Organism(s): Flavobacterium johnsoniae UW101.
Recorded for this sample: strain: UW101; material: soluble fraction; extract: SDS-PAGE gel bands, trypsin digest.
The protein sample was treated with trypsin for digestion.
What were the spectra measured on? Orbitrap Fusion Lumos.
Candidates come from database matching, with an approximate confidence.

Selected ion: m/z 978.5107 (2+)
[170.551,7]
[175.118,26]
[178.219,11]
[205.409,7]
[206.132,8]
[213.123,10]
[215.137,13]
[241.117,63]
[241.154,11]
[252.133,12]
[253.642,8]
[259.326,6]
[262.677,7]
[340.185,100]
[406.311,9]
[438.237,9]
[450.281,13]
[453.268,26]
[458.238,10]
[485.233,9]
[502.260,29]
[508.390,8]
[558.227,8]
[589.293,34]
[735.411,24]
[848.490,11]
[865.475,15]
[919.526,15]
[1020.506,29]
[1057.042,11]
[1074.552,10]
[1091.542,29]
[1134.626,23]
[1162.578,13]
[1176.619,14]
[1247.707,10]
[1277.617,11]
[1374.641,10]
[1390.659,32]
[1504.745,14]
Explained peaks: [(340.185, "b3"), (241.117, "b2"), (589.293, "y5"), (1390.659, "y13"), (502.260, "y4"), (1020.506, "y9"), (1091.542, "y10"), (453.268, "b4"), (175.118, "y1"), (865.475, "b8"), (1162.578, "y11"), (213.123, "a2"), (485.233, "y4-NH3")]
Best match: [Delta:H(2)C(2)]-VDVLLNNAAGNFISPTER
Reliability: 90%
Competing matches: none close
Mass error: -2.2 ppm
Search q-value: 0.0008
From protein: Short-chain dehydrogenase/reductase SDR (Fjoh_0010, A5FP17)
Residues: 94-111
Measured neutral mass: 1955.007 Da
Residues the ladder does not order: V1-D2, G10-I13, P15-E17